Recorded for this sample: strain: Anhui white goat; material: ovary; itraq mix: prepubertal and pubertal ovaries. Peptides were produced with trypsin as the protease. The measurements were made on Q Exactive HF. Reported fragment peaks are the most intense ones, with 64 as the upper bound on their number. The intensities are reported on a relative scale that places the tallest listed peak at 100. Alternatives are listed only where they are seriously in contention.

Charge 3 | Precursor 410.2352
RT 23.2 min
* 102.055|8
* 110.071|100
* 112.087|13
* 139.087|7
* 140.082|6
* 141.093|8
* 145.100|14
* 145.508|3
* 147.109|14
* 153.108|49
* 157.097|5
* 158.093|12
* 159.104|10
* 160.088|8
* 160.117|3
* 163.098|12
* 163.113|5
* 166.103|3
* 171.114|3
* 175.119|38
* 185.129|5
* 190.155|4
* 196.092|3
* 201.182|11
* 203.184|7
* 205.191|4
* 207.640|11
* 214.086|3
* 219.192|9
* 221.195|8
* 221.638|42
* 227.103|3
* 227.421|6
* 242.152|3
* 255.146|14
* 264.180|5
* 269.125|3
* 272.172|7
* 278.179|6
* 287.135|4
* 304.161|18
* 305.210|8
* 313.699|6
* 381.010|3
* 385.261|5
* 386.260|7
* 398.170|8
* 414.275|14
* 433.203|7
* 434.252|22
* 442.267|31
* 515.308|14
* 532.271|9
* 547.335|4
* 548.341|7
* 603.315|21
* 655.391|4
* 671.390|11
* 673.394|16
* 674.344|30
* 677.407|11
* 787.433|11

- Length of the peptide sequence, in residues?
  Number of residues: 8.

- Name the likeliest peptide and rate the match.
  (+304.21)-HLAAVEER (prob. 0.99)

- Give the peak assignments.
  imm E 102.06, imm H 110.07, imm R-NH3 112.09, y(1)-NH3+ 158.09, y(1)+ 175.12, LA internal 185.13, b(1)++ 221.64, AAV internal 242.15, b(2)++ 278.18, y(2)-NH3+ 287.14, y(2)+ 304.16, tag ion 305.21, b(3)++ 313.70, a(1)+ 414.28, y(3)+ 433.20, b(1)+ 442.27, y(4)+ 532.27, y(5)+ 603.32, y(6)+ 674.34, y(7)+ 787.43